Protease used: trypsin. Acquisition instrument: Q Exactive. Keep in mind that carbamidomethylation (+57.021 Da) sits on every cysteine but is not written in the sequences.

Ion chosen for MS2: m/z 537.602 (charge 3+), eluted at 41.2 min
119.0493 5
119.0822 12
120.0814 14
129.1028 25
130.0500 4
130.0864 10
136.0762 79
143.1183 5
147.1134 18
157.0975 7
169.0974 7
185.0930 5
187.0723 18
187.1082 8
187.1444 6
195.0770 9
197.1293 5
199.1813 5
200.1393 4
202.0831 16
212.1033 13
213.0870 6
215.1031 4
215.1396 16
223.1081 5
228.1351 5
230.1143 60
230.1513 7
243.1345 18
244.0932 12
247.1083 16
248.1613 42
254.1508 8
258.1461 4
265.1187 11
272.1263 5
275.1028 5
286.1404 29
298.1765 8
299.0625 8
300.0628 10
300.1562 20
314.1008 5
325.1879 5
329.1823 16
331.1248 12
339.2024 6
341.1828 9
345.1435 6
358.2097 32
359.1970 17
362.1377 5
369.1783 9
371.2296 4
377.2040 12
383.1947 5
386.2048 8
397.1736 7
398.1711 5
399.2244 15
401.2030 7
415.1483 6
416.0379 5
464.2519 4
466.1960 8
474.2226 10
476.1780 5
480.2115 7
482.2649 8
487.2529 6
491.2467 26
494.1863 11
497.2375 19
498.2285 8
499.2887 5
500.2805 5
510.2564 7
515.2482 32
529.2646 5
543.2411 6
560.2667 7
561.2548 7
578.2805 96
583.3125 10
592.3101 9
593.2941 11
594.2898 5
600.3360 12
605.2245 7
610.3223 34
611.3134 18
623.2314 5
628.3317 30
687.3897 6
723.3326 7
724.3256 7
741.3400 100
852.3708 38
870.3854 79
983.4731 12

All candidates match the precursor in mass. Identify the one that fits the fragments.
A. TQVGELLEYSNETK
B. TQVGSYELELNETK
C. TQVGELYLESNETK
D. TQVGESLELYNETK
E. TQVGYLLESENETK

Option A.

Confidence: 0.99
Annotated peaks: {"y6+": 741.3400, "y5+": 578.2805, "y7+": 870.3854, "imm. Y": 136.0762, "b2+": 230.1143, "y2+": 248.1613, "y7-H2O+": 852.3708, "b6-H2O+": 610.3223, "b5+": 515.2482, "a4+": 358.2097, "b6+": 628.3317, "VGE internal": 286.1404, "y4+": 491.2467, "y1-H2O+": 129.1028, "GEL internal": 300.1562, "b5-H2O+": 497.2375, "GE internal": 187.0723, "y1+": 147.1134, "EL internal": 243.1345, "y3-H2O+": 359.1970, "EL-CO internal": 215.1396, "SN internal": 202.0831, "b3+": 329.1823, "VGEL internal": 399.2244, "b2-H2O+": 212.1033, "NE internal": 244.0932, "a6+": 600.3360, "y8+": 983.4731, "SNE internal": 331.1248, "y3+": 377.2040, "EYSN internal": 494.1863, "y1-NH3+": 130.0864, "y4-NH3+": 474.2226, "b4-NH3+": 369.1783, "b4+": 386.2048, "y5-NH3+": 561.2548, "VG internal": 157.0975, "y2-H2O+": 230.1513, "y6-H2O+": 723.3326, "y5-H2O+": 560.2667, "b2-NH3+": 213.0870, "NET internal": 345.1435, "a5+": 487.2529, "QV internal": 228.1351, "QV-CO internal": 200.1393}